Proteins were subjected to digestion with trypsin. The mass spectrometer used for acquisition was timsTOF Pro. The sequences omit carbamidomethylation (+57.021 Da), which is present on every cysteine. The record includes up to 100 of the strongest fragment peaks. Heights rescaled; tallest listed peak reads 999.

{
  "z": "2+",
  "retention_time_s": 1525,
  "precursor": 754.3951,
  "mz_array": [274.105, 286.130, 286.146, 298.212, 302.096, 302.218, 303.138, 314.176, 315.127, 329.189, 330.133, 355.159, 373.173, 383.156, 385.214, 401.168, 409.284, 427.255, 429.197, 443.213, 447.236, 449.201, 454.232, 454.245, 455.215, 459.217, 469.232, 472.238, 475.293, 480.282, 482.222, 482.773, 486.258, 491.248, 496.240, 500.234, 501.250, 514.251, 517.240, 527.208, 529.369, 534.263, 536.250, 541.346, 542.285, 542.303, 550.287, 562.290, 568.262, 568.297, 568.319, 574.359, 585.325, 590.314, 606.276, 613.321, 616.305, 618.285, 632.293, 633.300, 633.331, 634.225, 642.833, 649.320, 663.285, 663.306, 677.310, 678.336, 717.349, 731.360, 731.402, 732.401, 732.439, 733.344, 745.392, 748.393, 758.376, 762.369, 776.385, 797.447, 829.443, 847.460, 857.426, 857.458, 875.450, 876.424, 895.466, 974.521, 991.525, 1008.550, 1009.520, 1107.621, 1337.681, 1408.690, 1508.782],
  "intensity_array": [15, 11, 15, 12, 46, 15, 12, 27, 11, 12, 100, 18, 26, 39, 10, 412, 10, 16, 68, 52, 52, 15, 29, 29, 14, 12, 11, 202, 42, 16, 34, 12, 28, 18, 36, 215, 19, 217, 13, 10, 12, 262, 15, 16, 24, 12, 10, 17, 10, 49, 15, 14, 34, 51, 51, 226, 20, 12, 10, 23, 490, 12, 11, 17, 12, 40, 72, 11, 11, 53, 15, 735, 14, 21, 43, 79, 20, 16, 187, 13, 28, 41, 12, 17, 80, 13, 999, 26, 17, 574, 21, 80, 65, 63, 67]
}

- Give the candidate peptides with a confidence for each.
  VADDVLYVVSNASR (almost certain, 99%)

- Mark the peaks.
  330.133 -> int DDV | 373.173 -> a4 | 383.156 -> b4-H2O | 401.168 -> b4 | 443.213 -> int DDVL | 447.236 -> y4 | 472.238 -> a5 | 475.293 -> int VLYV | 482.222 -> b5-H2O | 491.248 -> int DVLY | 500.234 -> b5 | 517.240 -> y5-NH3 | 534.263 -> y5 | 585.325 -> a6 | 613.321 -> b6 | 616.305 -> y6-NH3 | 633.331 -> y6 | 732.401 -> y7 | 745.392 -> precursor-H2O++ | 748.393 -> a7 | 758.376 -> b7-H2O | 776.385 -> b7 | 847.460 -> a8 | 875.450 -> b8 | 895.466 -> y8 | 974.521 -> b9 | 991.525 -> y9-NH3 | 1008.550 -> y9 | 1107.621 -> y10 | 1337.681 -> y12 | 1408.690 -> y13

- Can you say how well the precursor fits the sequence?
  We calculate m/z 754.3912, so the error is +5.2 ppm.

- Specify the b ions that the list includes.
  b4, b5, b6, b7, b8 and b9.